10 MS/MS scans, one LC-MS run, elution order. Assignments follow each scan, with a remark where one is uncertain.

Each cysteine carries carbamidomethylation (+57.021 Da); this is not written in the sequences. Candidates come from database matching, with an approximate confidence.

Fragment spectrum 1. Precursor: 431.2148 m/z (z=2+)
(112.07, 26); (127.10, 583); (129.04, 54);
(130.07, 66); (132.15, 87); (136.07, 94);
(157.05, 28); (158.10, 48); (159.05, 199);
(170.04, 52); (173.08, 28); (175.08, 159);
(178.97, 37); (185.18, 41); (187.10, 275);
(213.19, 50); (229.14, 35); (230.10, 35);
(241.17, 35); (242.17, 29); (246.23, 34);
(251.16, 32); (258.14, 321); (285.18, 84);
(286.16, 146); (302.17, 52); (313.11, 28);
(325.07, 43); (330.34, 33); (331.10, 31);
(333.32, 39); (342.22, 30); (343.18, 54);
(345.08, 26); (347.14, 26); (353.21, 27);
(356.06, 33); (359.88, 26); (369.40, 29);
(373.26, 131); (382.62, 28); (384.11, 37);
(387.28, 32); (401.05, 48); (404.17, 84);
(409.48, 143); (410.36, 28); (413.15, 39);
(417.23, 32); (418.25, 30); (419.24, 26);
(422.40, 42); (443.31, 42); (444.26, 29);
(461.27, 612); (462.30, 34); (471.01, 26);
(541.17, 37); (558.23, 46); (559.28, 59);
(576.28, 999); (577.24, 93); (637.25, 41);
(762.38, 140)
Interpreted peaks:
mz,ion
158.10,y1-NH3
159.05,immonium W
175.08,y1
229.14,y2-NH3
246.23,y2
258.14,a2
286.16,b2
347.14,y3
373.26,a3
404.17,y4
443.31,y5-H2O
461.27,y5
462.30,y5 isotope
558.23,y6-H2O
559.28,y6-NH3
576.28,y6
577.24,y6 isotope
762.38,y7
Plausible peptides:
1) VWDGGTAR: 99%
Precursor mass error: +1.1 ppm | Cleavages seen: 7 of 7 | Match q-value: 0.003

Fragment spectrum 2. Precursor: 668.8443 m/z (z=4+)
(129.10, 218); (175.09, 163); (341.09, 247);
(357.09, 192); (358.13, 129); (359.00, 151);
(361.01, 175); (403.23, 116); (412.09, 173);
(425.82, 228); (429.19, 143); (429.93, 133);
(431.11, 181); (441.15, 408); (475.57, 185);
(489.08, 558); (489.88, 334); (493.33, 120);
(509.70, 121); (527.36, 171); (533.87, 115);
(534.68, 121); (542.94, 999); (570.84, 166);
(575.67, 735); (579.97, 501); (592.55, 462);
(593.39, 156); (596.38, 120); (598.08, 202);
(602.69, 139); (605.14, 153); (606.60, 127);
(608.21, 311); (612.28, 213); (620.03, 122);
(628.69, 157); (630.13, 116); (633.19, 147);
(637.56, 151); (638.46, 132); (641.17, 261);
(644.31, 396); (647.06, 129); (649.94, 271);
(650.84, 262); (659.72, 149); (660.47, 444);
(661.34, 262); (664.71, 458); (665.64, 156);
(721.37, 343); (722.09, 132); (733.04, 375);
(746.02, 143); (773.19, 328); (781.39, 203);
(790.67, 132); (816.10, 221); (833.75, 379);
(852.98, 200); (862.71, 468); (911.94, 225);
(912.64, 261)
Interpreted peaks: -
Plausible peptides: unidentified

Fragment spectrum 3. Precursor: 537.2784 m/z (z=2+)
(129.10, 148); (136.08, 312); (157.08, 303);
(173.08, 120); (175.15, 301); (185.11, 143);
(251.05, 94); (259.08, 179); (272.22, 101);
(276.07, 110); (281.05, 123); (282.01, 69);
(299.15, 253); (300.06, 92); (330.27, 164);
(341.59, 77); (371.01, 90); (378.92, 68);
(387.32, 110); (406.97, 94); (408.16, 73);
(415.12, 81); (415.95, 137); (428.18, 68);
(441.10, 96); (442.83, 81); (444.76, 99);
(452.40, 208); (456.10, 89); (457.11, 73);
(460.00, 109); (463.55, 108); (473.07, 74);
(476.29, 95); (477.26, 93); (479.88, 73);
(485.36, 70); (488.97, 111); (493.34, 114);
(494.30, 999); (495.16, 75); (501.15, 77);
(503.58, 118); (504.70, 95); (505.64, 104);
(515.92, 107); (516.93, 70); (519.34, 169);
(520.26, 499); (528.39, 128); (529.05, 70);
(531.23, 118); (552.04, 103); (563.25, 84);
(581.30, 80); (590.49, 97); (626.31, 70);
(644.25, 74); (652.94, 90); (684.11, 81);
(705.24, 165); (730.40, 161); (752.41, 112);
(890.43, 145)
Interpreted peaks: -
Plausible peptides: no confident match

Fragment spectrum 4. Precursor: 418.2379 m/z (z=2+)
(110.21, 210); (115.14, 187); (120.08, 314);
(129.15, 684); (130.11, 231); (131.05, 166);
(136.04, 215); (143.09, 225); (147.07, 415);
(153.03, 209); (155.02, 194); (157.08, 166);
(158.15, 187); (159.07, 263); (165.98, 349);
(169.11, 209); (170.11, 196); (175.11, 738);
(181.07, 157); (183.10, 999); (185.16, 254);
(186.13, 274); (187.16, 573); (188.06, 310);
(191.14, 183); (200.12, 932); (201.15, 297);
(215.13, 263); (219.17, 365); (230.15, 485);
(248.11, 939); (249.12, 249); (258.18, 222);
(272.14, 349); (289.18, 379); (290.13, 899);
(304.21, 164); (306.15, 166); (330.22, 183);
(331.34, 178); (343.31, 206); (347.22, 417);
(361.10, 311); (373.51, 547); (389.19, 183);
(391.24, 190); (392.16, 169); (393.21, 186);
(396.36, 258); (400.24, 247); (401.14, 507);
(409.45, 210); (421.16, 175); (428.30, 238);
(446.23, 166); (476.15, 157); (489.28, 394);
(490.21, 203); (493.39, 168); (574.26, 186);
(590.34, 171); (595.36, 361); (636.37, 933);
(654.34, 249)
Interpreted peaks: -
Plausible peptides: no peptide assigned

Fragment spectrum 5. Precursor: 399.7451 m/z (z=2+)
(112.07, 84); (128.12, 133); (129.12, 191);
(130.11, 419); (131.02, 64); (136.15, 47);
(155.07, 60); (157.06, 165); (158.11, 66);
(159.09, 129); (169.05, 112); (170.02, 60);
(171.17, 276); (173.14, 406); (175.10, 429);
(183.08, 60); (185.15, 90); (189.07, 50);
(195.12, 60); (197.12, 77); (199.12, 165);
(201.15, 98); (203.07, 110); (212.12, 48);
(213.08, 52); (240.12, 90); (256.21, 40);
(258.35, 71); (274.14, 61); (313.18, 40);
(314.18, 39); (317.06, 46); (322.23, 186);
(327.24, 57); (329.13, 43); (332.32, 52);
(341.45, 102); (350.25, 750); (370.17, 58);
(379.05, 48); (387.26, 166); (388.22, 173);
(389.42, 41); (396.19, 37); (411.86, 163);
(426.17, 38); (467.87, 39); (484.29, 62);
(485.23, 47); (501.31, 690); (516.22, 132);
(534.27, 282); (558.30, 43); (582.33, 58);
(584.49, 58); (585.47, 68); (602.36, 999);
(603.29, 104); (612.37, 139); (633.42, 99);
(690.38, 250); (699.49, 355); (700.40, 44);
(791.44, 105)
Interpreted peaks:
mz,ion
157.06,y1-H2O
169.05,a2
175.10,y1
197.12,b2
256.21,y2-H2O
274.14,y2
350.25,y6++
370.17,y3-NH3
387.26,y3
484.29,y4-NH3
501.31,y4
602.36,y5
603.29,y5 isotope
699.49,y6
700.40,y6 isotope
Plausible peptides:
1) VPTNLVR: 98%
Precursor mass error: -0.4 ppm | Cleavages seen: 6 of 6 | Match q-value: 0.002

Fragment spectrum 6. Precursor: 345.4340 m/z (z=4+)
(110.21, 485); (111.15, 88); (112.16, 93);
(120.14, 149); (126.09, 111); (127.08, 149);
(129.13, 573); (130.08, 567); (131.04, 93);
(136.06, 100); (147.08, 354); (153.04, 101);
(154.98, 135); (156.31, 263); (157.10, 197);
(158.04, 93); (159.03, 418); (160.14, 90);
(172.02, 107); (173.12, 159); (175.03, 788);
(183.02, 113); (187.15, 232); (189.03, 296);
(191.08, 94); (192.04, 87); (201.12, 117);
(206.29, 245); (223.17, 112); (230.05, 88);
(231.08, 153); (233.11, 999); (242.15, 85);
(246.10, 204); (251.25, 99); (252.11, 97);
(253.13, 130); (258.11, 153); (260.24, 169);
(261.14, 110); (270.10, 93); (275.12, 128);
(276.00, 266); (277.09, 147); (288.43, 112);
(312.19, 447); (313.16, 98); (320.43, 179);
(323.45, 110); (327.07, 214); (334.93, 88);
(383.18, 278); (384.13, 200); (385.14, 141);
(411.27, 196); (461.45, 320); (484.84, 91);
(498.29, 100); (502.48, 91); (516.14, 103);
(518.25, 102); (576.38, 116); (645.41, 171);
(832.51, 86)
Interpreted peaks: -
Plausible peptides: not identified

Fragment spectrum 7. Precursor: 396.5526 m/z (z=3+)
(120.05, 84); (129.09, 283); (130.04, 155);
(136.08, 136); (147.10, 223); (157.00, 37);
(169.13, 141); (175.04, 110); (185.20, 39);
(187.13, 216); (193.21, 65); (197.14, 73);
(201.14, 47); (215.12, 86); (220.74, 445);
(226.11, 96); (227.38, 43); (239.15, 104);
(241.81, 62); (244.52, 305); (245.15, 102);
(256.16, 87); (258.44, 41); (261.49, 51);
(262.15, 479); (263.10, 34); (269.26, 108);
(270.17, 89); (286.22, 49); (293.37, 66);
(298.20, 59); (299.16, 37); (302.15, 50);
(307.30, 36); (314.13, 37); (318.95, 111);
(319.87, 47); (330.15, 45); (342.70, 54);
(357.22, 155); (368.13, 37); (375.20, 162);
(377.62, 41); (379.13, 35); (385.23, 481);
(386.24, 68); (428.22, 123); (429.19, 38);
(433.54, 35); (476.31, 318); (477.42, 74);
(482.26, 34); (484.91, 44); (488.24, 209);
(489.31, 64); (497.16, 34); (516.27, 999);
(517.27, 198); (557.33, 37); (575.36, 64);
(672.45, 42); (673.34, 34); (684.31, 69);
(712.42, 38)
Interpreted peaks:
mz,ion
129.09,y1-H2O or b2++
147.10,y1
245.15,y2-NH3
256.16,b2
262.15,y2
307.30,b5++
375.20,y3
385.23,b3
386.24,b3 isotope
476.31,y4
477.42,y4 isotope
488.24,a4
516.27,b4
517.27,b4 isotope
575.36,y5
672.45,y6
712.42,b6
Plausible peptides:
1) VREMPVTLDK: 95%
Precursor mass error: -1.7 ppm | Cleavages seen: 8 of 9 | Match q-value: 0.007

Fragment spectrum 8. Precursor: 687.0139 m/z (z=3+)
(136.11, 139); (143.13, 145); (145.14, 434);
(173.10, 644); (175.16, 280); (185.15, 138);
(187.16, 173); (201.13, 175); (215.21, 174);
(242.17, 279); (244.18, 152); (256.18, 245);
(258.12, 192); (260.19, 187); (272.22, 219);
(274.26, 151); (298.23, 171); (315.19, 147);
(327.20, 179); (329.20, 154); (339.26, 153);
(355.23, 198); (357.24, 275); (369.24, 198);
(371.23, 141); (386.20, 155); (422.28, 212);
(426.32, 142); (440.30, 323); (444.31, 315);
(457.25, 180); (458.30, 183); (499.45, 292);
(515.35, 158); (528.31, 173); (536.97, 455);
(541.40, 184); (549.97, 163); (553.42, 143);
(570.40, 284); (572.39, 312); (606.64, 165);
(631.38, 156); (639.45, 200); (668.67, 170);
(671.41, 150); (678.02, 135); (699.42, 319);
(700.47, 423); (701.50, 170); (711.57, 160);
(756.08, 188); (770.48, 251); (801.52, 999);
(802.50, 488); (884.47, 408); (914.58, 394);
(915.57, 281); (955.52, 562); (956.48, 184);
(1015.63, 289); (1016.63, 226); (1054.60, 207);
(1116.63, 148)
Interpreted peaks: -
Plausible peptides: none found

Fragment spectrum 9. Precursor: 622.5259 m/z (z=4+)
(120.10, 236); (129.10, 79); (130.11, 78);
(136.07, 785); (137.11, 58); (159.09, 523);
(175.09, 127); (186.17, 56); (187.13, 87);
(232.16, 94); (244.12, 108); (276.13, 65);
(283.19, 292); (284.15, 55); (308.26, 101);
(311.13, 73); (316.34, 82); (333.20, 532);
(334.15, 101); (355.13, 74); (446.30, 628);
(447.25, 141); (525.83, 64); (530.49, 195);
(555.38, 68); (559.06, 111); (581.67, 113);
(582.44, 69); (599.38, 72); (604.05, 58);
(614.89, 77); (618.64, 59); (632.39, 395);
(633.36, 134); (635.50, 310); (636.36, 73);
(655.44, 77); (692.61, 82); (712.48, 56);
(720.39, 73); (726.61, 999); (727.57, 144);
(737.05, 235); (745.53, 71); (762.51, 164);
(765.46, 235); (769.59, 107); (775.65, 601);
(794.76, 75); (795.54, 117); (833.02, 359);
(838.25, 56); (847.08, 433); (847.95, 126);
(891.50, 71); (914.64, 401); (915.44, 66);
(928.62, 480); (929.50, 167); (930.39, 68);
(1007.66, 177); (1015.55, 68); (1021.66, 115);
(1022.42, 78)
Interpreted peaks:
mz,ion
120.10,immonium F
136.07,immonium Y
159.09,immonium W
175.09,y1
232.16,y2
283.19,a2
311.13,b2
333.20,y3
446.30,y4
447.25,y4 isotope
614.89,b10++
632.39,y5
633.36,y5 isotope
635.50,y15+++
726.61,y18+++
737.05,b12++
765.46,b13++
775.65,y19+++
795.54,y6
847.08,b14++
928.62,b15++
1015.55,y8
1021.66,b16++
Plausible peptides:
1) YFTGDGCRRDEDGYYWITGR: 98%
Precursor mass error: +1.4 ppm | Cleavages seen: 12 of 19 | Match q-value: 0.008

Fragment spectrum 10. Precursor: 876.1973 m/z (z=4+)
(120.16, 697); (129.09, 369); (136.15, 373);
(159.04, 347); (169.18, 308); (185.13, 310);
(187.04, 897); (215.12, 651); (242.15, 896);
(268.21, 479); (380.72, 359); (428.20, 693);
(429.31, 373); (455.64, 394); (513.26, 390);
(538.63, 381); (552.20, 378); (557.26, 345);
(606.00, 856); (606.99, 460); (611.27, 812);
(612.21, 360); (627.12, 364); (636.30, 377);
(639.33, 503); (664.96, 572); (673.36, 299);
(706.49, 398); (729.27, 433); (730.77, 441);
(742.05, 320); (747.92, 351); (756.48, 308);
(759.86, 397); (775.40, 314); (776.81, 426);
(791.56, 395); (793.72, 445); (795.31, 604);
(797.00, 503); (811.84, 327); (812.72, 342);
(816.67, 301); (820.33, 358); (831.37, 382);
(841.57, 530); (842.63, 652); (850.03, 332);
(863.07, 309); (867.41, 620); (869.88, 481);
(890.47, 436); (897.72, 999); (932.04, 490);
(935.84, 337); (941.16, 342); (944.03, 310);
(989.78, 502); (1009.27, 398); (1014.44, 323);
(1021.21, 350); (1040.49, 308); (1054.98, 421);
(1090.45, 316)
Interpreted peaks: -
Plausible peptides: none found

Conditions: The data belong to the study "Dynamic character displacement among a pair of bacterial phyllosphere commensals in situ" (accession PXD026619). Species listed for the study: Rhizobium sp. Leaf68 and Sphingomonas sp. Leaf257. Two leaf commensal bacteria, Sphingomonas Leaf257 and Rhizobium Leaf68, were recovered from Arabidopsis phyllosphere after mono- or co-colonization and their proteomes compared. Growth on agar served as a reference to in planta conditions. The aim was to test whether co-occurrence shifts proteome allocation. Proteins were subjected to digestion with trypsin. MS2 spectra: HCD, acquired on Orbitrap Fusion. Fragments were measured at unit resolution, so match them within 0.5 m/z.